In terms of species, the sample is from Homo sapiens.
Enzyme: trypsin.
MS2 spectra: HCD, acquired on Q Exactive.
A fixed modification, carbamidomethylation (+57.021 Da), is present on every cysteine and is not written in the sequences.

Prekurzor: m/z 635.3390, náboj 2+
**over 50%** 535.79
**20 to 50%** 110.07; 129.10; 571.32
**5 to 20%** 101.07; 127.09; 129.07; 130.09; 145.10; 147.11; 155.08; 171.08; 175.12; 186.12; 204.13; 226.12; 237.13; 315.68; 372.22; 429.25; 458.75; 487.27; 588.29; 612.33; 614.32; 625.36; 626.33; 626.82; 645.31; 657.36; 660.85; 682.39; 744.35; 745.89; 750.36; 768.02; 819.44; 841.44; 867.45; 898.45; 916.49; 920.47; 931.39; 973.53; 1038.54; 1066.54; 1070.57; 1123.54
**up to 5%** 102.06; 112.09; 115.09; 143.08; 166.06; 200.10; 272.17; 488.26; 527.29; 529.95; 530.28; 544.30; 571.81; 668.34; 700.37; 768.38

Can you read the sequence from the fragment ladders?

The uncharged mass of the precursor at m/z 635.3390 (2+) is 1268.663 Da.

y series, C-terminal end first, starting from the mass of water plus a proton (19.018):
y1 147.11: +128.09 = K
y2 204.13: +57.02 = G
y4 372.22: +168.09 = a gap that could be A + P
y5 429.25: +57.03 = G
y7 625.36: +196.11 = a gap that could be P + V
y8 682.39: +57.03 = G
y9 819.44: +137.05 = H
y10 916.49: +97.05 = P
y11 973.53: +57.04 = G
y12 1070.57: +97.04 = P
From the end of the y ladder to the whole peptide (MH+): 199.10 = a gap that could be A + Q

b-ion series, N-terminus onward, starting at 1.007 (a proton):
b(n) 129.07: +128.06 = a gap that could be Q, or A + G
b(n) 200.10: +71.03 = A
b(n) 588.29: +388.19 = a stretch of undetermined residues
b(n) 645.31: +57.02 = G
b(n) 841.44: +196.13 = a gap that could be P + V
b(n) 898.45: +57.01 = G
b(n) 1066.54: +168.09 = a gap that could be A + P
b(n) 1123.54: +57.00 = G
Difference between MH+ less water and the last b ion: 128.12 = K

So far the sequence reads <gap 128.06>APGPHG<gap 196.13>G<gap 168.09>GK, with masses in place of the unread parts.

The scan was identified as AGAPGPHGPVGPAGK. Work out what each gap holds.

128.06: AG, 128.059 by calculation
196.13: PV, 196.121 by calculation
168.09: PA, 168.090 by calculation
The peptide's calculated mass is 1268.663 Da.

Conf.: very strong, 99%
What each peak is: 535.79 y12++ | 571.32 y13++ | 129.10 y1-H2O+ | 110.07 immonium H | 682.39 y8+ | 204.13 y2+ | 155.08 int PG | 147.11 y1+ | 898.45 b11+ | 429.25 y5+ | 1070.57 y12+ | 372.22 y4+ | 130.09 y1-NH3+ | 841.44 b10+ | 458.75 y10++ | 973.53 y11+ | 127.09 int PG-CO | 916.49 y10+ | 626.82 precursor-NH3++ | 487.27 y11++ | 186.12 y2-H2O+ | 626.33 precursor-H2O++ | 129.07 b2+ | 645.31 b8+ | 1066.54 b13+ | 1038.54 a13+ | 588.29 b7+ | 625.36 y7+ | 101.07 a2+ | 1123.54 b14+ | 819.44 y9+ | 226.12 int GAP | 200.10 b3+ | 488.26 int PHGPV